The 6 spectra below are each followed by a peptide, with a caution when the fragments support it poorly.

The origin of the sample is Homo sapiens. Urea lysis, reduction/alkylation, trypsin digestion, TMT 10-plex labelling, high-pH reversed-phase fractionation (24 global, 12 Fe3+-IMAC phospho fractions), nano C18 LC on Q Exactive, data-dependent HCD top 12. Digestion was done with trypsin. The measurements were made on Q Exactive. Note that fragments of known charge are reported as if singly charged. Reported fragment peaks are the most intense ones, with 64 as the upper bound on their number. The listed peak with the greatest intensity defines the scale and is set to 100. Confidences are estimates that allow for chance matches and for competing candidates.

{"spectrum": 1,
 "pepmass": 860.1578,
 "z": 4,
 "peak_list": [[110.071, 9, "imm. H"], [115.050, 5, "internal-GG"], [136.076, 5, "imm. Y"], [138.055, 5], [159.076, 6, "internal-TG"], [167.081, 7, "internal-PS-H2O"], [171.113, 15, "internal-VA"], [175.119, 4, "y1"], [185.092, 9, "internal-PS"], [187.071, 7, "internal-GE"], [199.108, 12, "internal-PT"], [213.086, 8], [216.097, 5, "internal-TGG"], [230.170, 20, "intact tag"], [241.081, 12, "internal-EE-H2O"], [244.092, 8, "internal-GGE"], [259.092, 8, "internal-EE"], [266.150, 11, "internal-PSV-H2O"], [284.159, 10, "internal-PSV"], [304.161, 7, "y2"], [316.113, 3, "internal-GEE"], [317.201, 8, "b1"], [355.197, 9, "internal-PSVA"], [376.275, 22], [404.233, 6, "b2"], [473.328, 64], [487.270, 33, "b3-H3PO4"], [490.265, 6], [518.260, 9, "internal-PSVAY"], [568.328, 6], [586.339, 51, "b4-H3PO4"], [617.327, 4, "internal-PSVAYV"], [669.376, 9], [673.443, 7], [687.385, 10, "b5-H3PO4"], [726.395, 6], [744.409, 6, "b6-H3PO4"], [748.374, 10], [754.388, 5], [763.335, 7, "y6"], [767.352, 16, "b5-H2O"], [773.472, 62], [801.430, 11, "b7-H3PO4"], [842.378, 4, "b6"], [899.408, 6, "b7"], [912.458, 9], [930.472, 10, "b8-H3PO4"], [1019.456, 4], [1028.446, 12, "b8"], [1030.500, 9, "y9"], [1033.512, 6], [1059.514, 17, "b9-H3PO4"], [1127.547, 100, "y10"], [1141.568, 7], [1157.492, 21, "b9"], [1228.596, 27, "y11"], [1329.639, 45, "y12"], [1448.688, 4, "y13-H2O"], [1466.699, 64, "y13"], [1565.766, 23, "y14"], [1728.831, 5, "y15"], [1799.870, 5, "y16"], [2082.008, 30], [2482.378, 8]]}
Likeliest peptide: [TMT6plex]-SST[Phospho]VTGGEEPTPSVAYVHTTPGLPSGWEER, fairly confident

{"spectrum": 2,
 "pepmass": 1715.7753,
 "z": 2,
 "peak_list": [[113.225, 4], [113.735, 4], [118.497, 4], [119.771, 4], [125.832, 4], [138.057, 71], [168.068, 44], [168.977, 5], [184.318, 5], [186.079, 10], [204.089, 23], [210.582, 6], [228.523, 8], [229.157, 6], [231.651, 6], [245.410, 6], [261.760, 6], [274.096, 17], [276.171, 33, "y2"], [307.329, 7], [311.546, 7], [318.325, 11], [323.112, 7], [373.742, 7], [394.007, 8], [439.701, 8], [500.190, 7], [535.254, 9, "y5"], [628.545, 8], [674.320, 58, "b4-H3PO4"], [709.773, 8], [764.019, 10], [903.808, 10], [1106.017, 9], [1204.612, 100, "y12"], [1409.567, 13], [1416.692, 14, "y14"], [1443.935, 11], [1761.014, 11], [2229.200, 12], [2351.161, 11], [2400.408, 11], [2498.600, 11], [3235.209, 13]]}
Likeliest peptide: [TMT6plex]-TC[Carbamidomethyl]NS[Phospho]PQNSTDSVSDIVPDSPFPGALGSDTR, tentative

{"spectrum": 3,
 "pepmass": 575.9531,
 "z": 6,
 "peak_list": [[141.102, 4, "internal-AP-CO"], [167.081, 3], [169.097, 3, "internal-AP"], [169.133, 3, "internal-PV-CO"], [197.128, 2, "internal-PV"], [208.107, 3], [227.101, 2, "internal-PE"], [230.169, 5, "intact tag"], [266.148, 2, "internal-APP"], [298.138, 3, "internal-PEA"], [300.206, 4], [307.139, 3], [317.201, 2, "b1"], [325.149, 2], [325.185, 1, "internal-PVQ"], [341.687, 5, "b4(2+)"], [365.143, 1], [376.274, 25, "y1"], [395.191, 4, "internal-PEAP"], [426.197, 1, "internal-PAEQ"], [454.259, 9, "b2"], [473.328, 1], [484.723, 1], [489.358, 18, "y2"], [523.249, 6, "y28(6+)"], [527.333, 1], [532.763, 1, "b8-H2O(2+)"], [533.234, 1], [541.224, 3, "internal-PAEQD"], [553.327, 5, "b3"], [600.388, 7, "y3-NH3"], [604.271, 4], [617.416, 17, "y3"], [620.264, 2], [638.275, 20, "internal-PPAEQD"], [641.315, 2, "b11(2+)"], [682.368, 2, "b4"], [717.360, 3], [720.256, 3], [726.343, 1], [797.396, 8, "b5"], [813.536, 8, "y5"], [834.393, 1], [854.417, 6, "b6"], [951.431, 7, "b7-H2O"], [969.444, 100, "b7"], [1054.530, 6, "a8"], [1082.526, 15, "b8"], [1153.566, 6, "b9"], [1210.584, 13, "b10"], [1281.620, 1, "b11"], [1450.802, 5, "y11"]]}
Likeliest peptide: [TMT6plex]-SHVEDGDIAGAPASS[Phospho]PEAPPAEQDPVQLK[TMT6plex], leaning; alternatively [TMT6plex]-SHVEDGDIAGAPAS[Phospho]SPEAPPAEQDPVQLK[TMT6plex], doubtful
Localization is not certain.

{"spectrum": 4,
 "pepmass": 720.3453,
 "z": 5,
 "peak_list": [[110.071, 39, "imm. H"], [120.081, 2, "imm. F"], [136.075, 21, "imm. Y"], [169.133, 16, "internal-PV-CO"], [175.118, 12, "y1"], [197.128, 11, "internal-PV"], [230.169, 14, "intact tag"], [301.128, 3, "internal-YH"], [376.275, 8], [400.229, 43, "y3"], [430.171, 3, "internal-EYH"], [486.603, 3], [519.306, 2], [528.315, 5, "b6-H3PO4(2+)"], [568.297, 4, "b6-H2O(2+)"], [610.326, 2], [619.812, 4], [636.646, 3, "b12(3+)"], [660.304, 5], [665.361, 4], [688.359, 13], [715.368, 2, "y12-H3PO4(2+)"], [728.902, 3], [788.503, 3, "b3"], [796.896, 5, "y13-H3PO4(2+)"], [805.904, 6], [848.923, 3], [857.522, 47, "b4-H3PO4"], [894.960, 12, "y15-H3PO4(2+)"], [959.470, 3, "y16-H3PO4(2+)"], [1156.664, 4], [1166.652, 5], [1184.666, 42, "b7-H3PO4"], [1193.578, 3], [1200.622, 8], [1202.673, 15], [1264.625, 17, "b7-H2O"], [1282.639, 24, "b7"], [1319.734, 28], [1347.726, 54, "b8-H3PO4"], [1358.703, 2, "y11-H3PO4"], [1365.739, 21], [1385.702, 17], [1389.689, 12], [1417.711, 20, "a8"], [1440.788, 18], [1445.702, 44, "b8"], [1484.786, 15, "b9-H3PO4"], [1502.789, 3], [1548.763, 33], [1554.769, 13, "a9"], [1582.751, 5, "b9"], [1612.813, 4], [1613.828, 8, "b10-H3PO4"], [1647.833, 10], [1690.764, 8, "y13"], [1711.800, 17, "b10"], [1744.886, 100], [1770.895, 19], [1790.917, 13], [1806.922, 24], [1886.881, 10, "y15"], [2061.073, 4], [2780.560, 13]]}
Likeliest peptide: [TMT6plex]-NSK[TMT6plex]S[Phospho]PTEYHEPVYANPFYRPTT[Phospho]PQR, fairly confident; alternatively [TMT6plex]-NSK[TMT6plex]S[Phospho]PTEYHEPVYANPFYRPT[Phospho]TPQR, doubtful
Localization is not certain.

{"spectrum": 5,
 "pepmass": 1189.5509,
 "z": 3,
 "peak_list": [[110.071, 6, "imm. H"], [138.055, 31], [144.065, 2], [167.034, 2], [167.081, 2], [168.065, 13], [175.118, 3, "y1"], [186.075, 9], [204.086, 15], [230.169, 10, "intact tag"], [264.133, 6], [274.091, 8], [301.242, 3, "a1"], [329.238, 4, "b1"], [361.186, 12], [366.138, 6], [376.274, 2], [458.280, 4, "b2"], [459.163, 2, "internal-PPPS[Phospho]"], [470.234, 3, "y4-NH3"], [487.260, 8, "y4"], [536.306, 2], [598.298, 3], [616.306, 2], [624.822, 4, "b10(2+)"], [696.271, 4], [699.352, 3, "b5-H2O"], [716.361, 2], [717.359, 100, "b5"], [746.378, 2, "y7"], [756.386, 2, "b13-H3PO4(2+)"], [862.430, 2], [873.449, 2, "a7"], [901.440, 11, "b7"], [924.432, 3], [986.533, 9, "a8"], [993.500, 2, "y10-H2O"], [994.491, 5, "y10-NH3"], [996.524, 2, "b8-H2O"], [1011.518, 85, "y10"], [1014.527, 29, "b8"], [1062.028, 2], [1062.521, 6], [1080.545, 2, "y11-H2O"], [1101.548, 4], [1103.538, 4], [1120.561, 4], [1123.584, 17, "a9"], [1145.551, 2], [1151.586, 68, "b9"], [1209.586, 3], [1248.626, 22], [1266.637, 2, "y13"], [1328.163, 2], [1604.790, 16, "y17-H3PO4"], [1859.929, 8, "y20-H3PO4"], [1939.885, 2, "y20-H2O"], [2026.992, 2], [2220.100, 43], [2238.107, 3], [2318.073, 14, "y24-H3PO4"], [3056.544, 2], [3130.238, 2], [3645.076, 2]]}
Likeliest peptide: [TMT6plex]-VESGDPSLHPPPS[Phospho]PGTPSAT[Phospho]PASPPASATPSQR, tentative; alternatively [TMT6plex]-VESGDPSLHPPPS[Phospho]PGTPS[Phospho]ATPASPPASATPSQR, doubtful; alternatively [TMT6plex]-VESGDPSLHPPPS[Phospho]PGTPSATPAS[Phospho]PPASATPSQR, doubtful; alternatively [TMT6plex]-VESGDPSLHPPPS[Phospho]PGT[Phospho]PSATPASPPASATPSQR, doubtful
Localization is not certain.

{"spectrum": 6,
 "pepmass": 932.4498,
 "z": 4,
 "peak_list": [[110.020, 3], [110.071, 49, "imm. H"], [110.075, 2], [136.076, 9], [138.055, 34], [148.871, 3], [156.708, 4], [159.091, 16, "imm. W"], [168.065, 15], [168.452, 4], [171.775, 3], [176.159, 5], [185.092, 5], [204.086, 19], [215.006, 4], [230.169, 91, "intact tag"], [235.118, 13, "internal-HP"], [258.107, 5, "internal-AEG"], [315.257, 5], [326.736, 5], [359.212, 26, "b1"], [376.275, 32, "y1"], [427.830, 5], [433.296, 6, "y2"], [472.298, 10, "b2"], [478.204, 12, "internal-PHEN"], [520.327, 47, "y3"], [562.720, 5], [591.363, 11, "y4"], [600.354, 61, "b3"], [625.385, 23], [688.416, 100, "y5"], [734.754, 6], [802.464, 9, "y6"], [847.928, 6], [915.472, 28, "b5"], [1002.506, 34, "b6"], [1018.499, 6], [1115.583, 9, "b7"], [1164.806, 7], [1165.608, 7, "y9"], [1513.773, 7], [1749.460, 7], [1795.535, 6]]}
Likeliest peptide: [TMT6plex]-EIQWESLTTSAAEGAHPS[Phospho]PLM[Oxidation]PHENPASGK[TMT6plex], tentative; alternatively [TMT6plex]-EIQWESLTTS[Phospho]AAEGAHPSPLM[Oxidation]PHENPASGK[TMT6plex], doubtful; alternatively [TMT6plex]-EIQWESLTT[Phospho]SAAEGAHPSPLM[Oxidation]PHENPASGK[TMT6plex], doubtful; alternatively [TMT6plex]-EIQWESLT[Phospho]TSAAEGAHPSPLM[Oxidation]PHENPASGK[TMT6plex], doubtful
Localization is not certain.